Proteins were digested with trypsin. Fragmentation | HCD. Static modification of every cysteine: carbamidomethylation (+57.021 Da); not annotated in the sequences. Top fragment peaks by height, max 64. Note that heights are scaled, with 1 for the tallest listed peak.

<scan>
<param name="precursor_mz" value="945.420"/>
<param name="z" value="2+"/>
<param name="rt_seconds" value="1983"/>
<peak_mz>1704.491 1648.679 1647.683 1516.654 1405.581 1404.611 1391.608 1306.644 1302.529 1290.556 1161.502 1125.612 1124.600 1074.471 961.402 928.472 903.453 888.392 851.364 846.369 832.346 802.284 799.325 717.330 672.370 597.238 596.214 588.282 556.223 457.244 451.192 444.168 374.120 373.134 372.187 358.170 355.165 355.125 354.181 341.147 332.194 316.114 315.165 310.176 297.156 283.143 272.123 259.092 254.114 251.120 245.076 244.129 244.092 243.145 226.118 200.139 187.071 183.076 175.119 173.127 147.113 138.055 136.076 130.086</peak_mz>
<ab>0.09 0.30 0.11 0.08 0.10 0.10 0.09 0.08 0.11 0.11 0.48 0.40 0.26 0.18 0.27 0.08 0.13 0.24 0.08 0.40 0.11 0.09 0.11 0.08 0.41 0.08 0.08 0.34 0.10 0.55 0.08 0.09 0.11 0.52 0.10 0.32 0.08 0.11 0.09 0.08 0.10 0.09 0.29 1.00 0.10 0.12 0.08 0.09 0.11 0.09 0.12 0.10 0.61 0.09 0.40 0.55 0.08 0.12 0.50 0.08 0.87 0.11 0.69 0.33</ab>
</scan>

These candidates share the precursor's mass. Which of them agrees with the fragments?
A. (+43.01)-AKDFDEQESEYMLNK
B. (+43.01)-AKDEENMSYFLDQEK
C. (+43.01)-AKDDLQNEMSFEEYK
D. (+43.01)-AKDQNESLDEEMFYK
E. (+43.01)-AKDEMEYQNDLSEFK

D, that is, (+43.01)-AKDQNESLDEEMFYK. Ion matches (b and y): 5 for A, 6 for B, 6 for C, 16 for D and 5 for E.

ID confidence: fairly confident
Fragment ions: 147.113 y1, 310.176 y2, 457.244 y3, 588.282 y4, 717.330 y5, 846.369 y6, 961.402 y7, 1074.471 y8, 1161.502 y9, 1290.556 y10, 1404.611 y11, 1647.683 y13, 888.392 y14^2+, 243.145 b2, 358.170 b3, 1302.529 b11, 130.086 y1-NH3, 226.118 b2-NH3, 341.147 b3-NH3, 799.325 b7-NH3, 244.092 int(DQ), 244.129 int(KD), 245.076 int(DE), 259.092 int(EE), 372.187 int(KDQ), 374.120 int(DEE), 136.076 imm. Y